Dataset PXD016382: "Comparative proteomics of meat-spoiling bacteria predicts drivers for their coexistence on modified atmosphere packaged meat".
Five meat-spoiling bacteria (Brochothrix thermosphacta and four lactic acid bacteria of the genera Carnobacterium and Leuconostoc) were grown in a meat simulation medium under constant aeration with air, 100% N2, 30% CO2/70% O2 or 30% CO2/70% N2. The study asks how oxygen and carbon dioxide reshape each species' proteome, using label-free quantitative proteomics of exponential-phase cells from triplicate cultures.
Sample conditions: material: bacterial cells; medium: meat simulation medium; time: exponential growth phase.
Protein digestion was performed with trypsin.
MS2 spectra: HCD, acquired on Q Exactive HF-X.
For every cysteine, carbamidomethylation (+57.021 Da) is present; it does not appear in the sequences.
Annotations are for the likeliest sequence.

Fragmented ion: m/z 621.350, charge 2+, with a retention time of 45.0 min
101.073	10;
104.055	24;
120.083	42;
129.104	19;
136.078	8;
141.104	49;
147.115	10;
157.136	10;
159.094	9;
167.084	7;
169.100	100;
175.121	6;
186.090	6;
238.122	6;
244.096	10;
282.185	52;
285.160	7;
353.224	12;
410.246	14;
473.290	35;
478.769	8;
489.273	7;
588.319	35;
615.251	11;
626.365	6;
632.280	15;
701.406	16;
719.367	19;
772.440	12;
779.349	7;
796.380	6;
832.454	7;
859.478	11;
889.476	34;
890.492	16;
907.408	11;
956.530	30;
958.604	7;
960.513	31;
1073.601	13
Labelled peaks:
- b2, 169.100
- b3, 282.185
- a2, 141.104
- y8, 889.476
- y9, 960.513
- y6, 719.367
- y1-H2O, 129.104
- b5, 410.246
- y10, 1073.601
- b4, 353.224
- Q immonium, 101.073
- internal DQ, 244.096
- y1, 147.115
- y4, 489.273
- y7, 832.454
Candidate: (+26.02)-AALAGLTEDQVK [90%]
Explained intensity: 52% | Cleavages seen: 7 of 11 | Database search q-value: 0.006 | Source protein: Triosephosphate isomerase (tpiA, A0A1D2K0X9) | Organism: Brochothrix thermosphacta | Stretches of unproven order: A1-A2, T7-E8, D9-V11